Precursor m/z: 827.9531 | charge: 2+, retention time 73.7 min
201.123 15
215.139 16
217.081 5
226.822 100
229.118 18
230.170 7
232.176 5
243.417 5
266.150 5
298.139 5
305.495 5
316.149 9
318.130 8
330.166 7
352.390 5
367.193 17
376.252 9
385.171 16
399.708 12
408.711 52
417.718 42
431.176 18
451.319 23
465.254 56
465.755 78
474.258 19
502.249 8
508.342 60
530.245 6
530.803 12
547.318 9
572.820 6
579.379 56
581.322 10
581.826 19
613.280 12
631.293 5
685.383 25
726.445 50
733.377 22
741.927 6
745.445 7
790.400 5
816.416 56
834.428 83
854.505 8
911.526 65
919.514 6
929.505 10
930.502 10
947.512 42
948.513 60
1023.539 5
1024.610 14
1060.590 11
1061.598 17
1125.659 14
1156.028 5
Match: DLSDVTLGQFAGK(+304.21)
Assignment confidence: very strong
Elemental formula: C67[13C]7H120N16[15N]2O24
Intensity explained: 30%
Bonds covered: 11 of 12
Annotated peaks:
mz,ion
911.526,y(6)
508.342,y(2)
579.379,y(3)
726.445,y(4)
451.319,y(1)
229.118,b(2)
431.176,b(4)
201.123,a(2)
1024.610,y(7)
1125.659,y(8)
613.280,b(6)-H2O
316.149,b(3)
854.505,y(5)
502.249,a(5)
530.245,b(5)
298.139,b(3)-H2O
631.293,b(6)

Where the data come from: The proteins had been digested by trypsin. The experiment used Orbitrap Fusion Lumos as its mass spectrometer.